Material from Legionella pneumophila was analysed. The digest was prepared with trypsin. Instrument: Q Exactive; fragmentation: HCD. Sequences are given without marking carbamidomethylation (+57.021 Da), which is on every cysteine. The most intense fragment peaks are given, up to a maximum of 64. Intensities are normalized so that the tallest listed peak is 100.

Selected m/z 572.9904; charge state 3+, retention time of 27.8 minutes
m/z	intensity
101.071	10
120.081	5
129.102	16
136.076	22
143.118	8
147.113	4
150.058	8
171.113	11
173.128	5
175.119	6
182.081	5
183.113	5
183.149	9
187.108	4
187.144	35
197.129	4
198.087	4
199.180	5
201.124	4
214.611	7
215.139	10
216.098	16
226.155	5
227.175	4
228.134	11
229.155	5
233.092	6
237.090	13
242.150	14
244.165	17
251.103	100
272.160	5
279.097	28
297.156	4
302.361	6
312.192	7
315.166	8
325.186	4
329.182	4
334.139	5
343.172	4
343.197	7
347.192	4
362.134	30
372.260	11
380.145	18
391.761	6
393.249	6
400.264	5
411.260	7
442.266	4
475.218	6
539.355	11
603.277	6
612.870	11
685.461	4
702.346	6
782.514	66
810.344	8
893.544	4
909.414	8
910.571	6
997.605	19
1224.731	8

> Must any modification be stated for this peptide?
No, there is none to report.

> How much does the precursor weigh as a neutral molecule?
First m/z − 1.00728, then × 3: 1715.949 Da.

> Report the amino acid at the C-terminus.
The residue is lysine (K).

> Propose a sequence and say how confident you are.
DYTIGAVSQPITVKPK
Confidence: 0.99
Could also be: none close

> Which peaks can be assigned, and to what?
{"147.113": "y1 +K", "244.165": "y2 +P", "372.260": "y3 +K", "685.461": "y6 +ITV", "782.514": "y7 +P", "391.761": "y7²⁺", "910.571": "y8 +Q", "997.605": "y9 +S", "1224.731": "y12 +GAV", "612.870": "y12²⁺", "279.097": "b2 +DY", "380.145": "b3 +T", "129.102": "y1-H2O", "226.155": "y2-H2O", "893.544": "y8-NH3", "362.134": "b3-H2O", "475.218": "b4-H2O", "603.277": "b6-H2O", "702.346": "b7-H2O", "251.103": "a2", "143.118": "int IG-CO", "171.113": "int IG", "173.128": "int TV-CO", "183.113": "int TV-H2O", "187.108": "int VS", "187.144": "int TI-CO", "197.129": "int TI-H2O", "198.087": "int SQ-H2O", "201.124": "int TV", "215.139": "int TI", "216.098": "int SQ", "228.134": "int GAV", "242.150": "int IGA", "272.160": "int TIG", "297.156": "int VSQ-H2O", "312.192": "int PIT", "315.166": "int VSQ", "343.197": "int TIGA", "411.260": "int PITV", "539.355": "int PITVK", "101.071": "Imm-Q", "136.076": "Imm-Y"}

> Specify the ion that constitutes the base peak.
m/z 251.103 = a2; the first 2 residues (DY), charge 1+, minus CO.

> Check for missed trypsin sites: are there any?
No missed sites.

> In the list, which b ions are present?
b2 and b3.

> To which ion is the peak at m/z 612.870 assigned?
Peak m/z 612.870 -> y12²⁺: the last 12 residues (GAVSQPITVKPK), charge 2+.